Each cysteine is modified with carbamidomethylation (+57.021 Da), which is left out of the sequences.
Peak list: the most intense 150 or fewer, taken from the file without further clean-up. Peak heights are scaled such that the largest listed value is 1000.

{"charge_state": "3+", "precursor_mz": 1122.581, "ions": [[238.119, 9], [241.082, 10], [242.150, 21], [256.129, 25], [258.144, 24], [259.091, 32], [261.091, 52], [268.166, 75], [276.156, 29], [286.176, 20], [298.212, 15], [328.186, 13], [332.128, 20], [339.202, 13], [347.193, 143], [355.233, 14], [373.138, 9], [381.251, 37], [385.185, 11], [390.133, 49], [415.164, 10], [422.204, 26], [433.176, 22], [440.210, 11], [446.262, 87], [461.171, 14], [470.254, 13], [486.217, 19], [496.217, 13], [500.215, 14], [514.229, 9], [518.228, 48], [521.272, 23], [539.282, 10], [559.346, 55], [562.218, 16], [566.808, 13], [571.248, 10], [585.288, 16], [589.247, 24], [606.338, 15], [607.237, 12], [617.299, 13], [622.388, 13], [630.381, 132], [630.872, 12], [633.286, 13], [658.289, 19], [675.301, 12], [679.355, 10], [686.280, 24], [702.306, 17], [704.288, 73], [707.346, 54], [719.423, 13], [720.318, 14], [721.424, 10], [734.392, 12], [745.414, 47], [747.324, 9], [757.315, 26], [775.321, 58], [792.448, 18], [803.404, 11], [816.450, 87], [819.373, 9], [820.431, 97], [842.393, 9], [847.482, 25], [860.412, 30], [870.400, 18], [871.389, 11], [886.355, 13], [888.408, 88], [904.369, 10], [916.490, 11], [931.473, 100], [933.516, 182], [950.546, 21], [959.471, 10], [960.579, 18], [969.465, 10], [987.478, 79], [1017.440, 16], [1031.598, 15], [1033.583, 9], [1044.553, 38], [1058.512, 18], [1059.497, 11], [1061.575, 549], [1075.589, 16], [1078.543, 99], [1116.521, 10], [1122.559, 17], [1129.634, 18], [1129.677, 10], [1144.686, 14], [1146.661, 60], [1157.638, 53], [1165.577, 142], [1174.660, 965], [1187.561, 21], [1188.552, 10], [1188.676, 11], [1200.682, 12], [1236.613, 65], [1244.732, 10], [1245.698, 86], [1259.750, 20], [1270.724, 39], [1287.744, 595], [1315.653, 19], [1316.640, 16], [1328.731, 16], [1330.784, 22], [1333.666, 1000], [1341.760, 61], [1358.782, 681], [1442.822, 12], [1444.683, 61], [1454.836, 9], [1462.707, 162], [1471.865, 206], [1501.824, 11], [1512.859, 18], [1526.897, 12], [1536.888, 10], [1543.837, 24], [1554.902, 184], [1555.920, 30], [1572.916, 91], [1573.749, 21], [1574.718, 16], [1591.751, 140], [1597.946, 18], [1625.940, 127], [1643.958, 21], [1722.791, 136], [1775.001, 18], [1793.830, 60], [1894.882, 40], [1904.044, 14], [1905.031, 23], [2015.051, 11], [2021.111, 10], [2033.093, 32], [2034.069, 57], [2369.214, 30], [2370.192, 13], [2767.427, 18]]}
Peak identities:
  276.156 y2
  347.193 y3
  446.262 y4
  559.346 y5
  630.381 y6
  745.414 y7
  816.450 y8
  931.473 y9
  1078.543 y10
  1165.577 y11
  1236.613 y12
  1333.666 y13
  1462.707 y14
  1591.751 y15
  1722.791 y16
  1793.830 y17
  1894.882 y18
  328.186 b3
  707.346 b6
  820.431 b7
  933.516 b8
  1061.575 b9
  1174.660 b10
  1287.744 b11
  1358.782 b12
  1471.865 b13
  1572.916 b14
  1643.958 b15
  1775.001 b16
  1904.044 b17
  2033.093 b18
  258.144 y2-18
  1315.653 y13-18
  1573.749 y15-18
  1574.718 y15-17
  888.408 y17-18^2
  803.404 b7-17
  916.490 b8-17
  1044.553 b9-17
  1157.638 b10-17
  1270.724 b11-17
  1341.760 b12-17
  1454.836 b13-17
  1554.902 b14-18
  1625.940 b15-18
  2015.051 b18-18
  679.355 a6
  1033.583 a9
  1146.661 a10
  1259.750 a11
  1330.784 a12
  238.119 int. PAS-18
  241.082 int. EE-18
  242.150 int. IQ
  256.129 int. PAS
  259.091 int. EE
  261.091 int. ME
  268.166 int. ALT-18
  286.176 int. ALT
  298.212 int. LLA
  332.128 int. AME
  355.233 int. LLQ
  373.138 int. DADA
  390.133 int. MEE
  433.176 int. TAME
  461.171 int. AMEE
  518.228 int. PASFD
Proposed sequence: DVIQNHLLQLLALTAMEEPASFDADALVAEK
Reliability: 99%
Runners-up: none in contention
PTMs: none | Molecular formula: C149H241N37O49S | Theoretical neutral mass: 3364.7225 Da | Explained intensity: 82% | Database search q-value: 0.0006 | Source protein: Glucose-6-phosphate 1-dehydrogenase (zwf, A0ABY3ZA83) | Location: 256-286 | Taxon: Streptomyces rimosus

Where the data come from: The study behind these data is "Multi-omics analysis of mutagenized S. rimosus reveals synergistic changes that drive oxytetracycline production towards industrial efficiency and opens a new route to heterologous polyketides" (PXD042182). Material from Streptomyces rimosus subsp. rimosus was analysed. Sample details: material: cells. The protease here was trypsin. What were the spectra measured on? Q Exactive HF. Fragments with a clear isotope pattern were recalculated as singly charged ions.